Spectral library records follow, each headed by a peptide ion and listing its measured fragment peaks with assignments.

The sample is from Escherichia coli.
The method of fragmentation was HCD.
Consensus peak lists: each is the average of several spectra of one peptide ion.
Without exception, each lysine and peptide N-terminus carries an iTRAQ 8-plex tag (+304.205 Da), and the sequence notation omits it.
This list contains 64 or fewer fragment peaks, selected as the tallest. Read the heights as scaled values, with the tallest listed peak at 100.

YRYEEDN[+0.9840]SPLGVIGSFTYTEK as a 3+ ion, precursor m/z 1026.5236
101.072 21
110.072 45
136.077 95 imm. Y
139.087 29
141.094 18
141.103 29
143.101 42
145.101 46
145.111 15
147.109 42
149.117 27
157.098 20
159.105 13
160.088 9
161.111 13
162.095 11
163.098 29
163.112 23
165.118 20
166.102 59
171.114 8
175.120 21
183.150 27
201.124 8
201.184 100
203.184 26
205.191 33
211.145 21
219.195 86
221.195 23
223.202 24
234.139 9
249.053 15
259.094 55
261.100 20
267.064 15
268.166 24 int PLG
305.211 43 intact tag
323.221 31
418.296 37
420.238 18
451.317 98 y1
546.354 16
580.360 25 y2
580.781 43 b6++
638.295 62 b7++
681.413 28 y3
681.812 45 b8++
730.340 19 b9++
786.884 24 b10++
814.900 10
815.392 80 b11++
817.505 10
844.473 30 y4
864.925 28 b12++
921.451 9 b13++
945.513 25 y5
1092.588 10 y6
1160.552 35 b6
1236.649 33 y8
1237.630 16
1275.574 42 b7
1349.711 18 y9
1362.607 32 b8
Match confidence: near certain